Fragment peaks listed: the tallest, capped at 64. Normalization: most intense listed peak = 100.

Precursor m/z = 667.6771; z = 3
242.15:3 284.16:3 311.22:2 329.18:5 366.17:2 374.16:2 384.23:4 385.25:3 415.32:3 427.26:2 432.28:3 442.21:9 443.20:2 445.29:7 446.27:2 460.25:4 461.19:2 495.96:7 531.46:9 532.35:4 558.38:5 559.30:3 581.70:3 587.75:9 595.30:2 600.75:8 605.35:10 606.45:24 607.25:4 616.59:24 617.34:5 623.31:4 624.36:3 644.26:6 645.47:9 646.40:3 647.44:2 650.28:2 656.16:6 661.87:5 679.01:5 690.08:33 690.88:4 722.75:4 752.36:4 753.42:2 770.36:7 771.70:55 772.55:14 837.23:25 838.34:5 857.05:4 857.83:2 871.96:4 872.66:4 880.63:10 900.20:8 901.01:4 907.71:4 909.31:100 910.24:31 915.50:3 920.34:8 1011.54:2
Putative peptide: ALGSMYFGLAHAHSLAAAGR - secure, 99%
Mods: none
Formula: C89H137N27O24S
Theoretical neutral mass: 2000.0050 Da
Precursor error: +2.2 ppm
Share of listed intensity explained: 69%
Backbone bonds with an ion: 12 of 19
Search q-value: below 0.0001
Ions assigned: 374.16 = y4, 445.29 = y5, 558.38 = y6, 645.47 = y7, 495.96 = y10 2+, 531.46 = y11 2+, 616.59 = y13 2+, 690.08 = y14 2+, 771.70 = y15 2+, 837.23 = y16 2+, 880.63 = y17 2+, 909.31 = y18 2+, 606.45 = y18 3+, 242.15 = b3, 329.18 = b4, 460.25 = b5, 623.31 = b6, 770.36 = b7, 1011.54 = b10, 679.01 = b13 2+, 311.22 = b4-H2O, 442.21 = b5-H2O, 605.35 = b6-H2O, 752.36 = b7-H2O, 587.75 = y12 2+ or y17 3+, 443.20 = b5-H2O 13C, 446.27 = y5 13C, 646.40 = y7 13C, 753.42 = b7-H2O 13C

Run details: Sample source (organism): Cutibacterium granulosum DSM 20700. Digest: trypsin. Data were collected with CID fragmentation on Orbitrap Fusion Lumos. Fragments were measured at unit resolution, so match them within 0.5 m/z.